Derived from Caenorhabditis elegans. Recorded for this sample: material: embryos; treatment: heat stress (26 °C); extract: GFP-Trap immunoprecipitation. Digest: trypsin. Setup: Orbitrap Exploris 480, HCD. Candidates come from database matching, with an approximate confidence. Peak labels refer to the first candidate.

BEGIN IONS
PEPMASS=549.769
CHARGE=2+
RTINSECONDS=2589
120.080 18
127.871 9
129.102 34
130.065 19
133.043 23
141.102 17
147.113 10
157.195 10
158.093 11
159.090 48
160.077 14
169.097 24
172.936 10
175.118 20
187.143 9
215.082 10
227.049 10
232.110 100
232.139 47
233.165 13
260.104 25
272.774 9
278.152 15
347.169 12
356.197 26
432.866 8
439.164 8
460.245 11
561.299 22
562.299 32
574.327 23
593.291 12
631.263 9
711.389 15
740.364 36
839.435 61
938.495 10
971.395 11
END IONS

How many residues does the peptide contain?
The peptide has 9 residues.

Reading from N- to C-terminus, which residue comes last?
The residue is lysine (K).

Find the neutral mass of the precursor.
Evaluating 2 × (m/z − 1.00728) gives 1097.523 Da.

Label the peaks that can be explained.
147.11 y1 +K
278.15 y2 +M
593.29 y5 +DSI
740.36 y6 +F
839.44 y7 +V
938.50 y8 +V
260.10 b2 +C[Carbamidomethyl]V
129.10 y1-H2O
133.04 a1
232.11 a2
120.08 Imm-F

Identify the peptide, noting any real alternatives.
C[Carbamidomethyl]VVFDSIMK 99%

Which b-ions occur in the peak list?
b2.

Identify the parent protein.
Helicase SKI2W (skih-2, Q19103), residues 671 to 679.

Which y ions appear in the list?
y1, y2, y5, y6, y7 and y8.